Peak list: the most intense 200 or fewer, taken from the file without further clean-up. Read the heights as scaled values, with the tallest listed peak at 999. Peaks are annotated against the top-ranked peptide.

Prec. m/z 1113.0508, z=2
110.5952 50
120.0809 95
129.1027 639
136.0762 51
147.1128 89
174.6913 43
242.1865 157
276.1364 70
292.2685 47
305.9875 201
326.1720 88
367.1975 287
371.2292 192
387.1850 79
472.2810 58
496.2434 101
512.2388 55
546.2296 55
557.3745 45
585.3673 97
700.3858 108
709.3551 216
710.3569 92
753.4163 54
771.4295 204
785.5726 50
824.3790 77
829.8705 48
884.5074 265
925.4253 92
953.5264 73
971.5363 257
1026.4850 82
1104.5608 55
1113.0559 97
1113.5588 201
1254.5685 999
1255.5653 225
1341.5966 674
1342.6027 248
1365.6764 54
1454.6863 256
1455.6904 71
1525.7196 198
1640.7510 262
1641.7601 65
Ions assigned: 147.1128 y1 +K, 367.1975 y3 +GY, 496.2434 y4 +E, 709.3551 y6 +NV, 824.3790 y7 +D, 925.4253 y8 +T, 1026.4850 y9 +T, 1254.5685 y11 +PM, 1341.5966 y12 +S, 1454.6863 y13 +L, 1525.7196 y14 +A, 1640.7510 y15 +D, 242.1865 b2 +LK, 371.2292 b3 +E, 472.2810 b4 +T, 585.3673 b5 +L, 700.3858 b6 +D, 771.4295 b7 +A, 884.5074 b8 +L, 971.5363 b9 +S, 129.1027 y1-H2O, 753.4163 b7-H2O, 953.5264 b9-H2O, 1113.0559 parent++, 387.1850 DALS internal, 136.0762 Imm-Y, 710.3569 y6 isotope, 1113.5588 parent++ isotope, 1255.5653 y11 isotope, 1342.6027 y12 isotope, 1455.6904 y13 isotope, 1641.7601 y15 isotope
Likeliest peptide: LKETLDALSPMTTDNVEGYK
Chance of being right: 99%
PTMs: none
Chemical formula: C96H157N23O35S
Theoretical neutral mass: 2224.0933 Da
Precursor error: -2.8 ppm
Bond coverage: 15 of 19
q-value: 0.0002
Source protein: D-proline reductase proprotein prdA (prdA, Q17ZY9)
Taxon: Clostridioides difficile
Neutral mass: 2224.087 Da
Residues the ladder does not order: L1-K2, P10-M11, N15-V16, G18-Y19

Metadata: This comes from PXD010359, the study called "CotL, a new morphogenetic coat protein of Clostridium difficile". The sample was taken from Clostridioides difficile 630. Spore protein pellets in 8 M urea/100 mM NH4HCO3, sonicated, reduced (TCEP), alkylated (iodoacetamide), digested with Lys-C then trypsin, C18 desalted; nLC-1000 coupled to Q Exactive HF, DDA. Sample conditions: strain: 630; material: spores; extract: total spore proteins, urea 8 M. Digest: trypsin. Tandem mass spectra were obtained on Q Exactive HF by means of HCD fragmentation.